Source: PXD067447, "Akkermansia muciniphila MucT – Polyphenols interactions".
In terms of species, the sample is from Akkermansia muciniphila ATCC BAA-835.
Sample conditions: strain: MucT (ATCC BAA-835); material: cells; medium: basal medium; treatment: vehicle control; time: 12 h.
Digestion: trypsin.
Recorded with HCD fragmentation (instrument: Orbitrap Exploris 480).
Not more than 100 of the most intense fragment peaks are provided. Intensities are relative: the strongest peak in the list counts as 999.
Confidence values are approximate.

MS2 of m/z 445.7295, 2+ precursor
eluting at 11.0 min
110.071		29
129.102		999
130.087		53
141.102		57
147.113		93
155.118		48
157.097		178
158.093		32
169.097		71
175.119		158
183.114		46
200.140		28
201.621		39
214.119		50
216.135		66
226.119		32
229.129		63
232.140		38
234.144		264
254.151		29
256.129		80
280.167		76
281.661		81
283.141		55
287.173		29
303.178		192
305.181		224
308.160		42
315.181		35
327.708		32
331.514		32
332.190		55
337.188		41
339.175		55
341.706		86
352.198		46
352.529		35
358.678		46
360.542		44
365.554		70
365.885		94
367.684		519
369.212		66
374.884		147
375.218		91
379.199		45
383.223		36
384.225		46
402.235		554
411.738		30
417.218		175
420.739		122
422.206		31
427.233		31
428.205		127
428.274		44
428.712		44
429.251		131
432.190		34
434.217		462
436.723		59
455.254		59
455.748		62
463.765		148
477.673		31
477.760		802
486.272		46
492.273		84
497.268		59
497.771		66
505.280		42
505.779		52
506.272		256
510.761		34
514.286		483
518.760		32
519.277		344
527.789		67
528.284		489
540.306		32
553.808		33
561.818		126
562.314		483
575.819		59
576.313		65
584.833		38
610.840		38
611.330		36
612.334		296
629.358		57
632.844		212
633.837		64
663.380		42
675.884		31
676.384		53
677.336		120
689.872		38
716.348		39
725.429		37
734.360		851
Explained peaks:
175.119 y1+ +R
232.140 y2+ +G
303.178 y3+ +A
434.217 y4+ +M
562.314 y5+ +K
281.661 y5++
677.336 y6+ +D
339.175 y6++
734.360 y7+ +G
367.684 y7++
417.218 y8++ +V
157.097 b2+ +GV
214.119 b3+ +G
716.348 b8+
358.678 b8++
158.093 y1-NH3+
129.102 a2+
436.723 parent-H2O++
432.190 int. GDKM
Candidate: GVGDKMAGR (prob. 99%)
Modified residues: none | Bond coverage: 8 of 8 | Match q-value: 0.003 | From protein: DNA-directed RNA polymerase subunit beta (rpoB, B2UQY2) | Protein's organism: Akkermansia muciniphila | Neutral mass: 889.444 Da | Specificity: one end was not made by the enzyme | Order taken from the database: none